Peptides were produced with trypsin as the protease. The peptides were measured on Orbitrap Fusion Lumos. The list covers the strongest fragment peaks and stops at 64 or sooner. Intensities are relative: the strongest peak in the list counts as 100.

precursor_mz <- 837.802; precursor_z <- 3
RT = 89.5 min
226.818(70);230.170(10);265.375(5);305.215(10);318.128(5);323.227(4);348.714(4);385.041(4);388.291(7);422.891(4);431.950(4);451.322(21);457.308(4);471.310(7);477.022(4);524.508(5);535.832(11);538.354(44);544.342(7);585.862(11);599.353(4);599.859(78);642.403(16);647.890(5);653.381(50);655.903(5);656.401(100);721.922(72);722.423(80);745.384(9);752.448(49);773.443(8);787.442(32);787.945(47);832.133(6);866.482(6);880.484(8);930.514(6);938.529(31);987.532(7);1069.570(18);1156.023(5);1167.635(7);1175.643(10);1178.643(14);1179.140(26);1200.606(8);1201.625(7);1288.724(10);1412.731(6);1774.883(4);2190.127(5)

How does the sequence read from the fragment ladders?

The neutral mass of the precursor (m/z 837.802, 3+) is 2510.384 Da.

The y series goes from the C-terminus, and its starting value is water plus a proton (19.018):
y1 451.322: +432.304 = K(+304.21)
y2 538.354: +87.032 = S
y3 653.381: +115.027 = D
y4 752.448: +99.067 = V
y5 938.529: +186.081 = W
y6 1069.570: +131.041 = M
y7 1200.606: +131.036 = M
y? 1774.883: +574.277 = a gap of unknown composition
What is left from the last y ion to MH+: 736.51 = K(+304.21) with the terminal +304.21

So far the sequence reads (+304.21)-K(+304.21)(574.277 Da)MMWVDSK(+304.21), with masses in place of the unread parts.

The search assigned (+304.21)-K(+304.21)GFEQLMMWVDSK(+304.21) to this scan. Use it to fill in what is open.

574.277: GFEQL, 574.275 by calculation
The peptide's calculated mass is 2510.385 Da.

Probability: 99%
Peaks accounted for:
451.32  y1
538.35  y2
653.38  y3
752.45  y4
938.53  y5
1069.57  y6
1200.61  y7
1774.88  y12
471.31  b3++
535.83  b4++
599.86  b5++
656.40  b6++
721.92  b7++
787.44  b8++
880.48  b9++
987.53  b11++
647.89  b6-NH3++
832.13  precursor-NH3+++
318.13  int(MW)
305.22  whole tag
722.42  b7++ isotope
787.95  b8++ isotope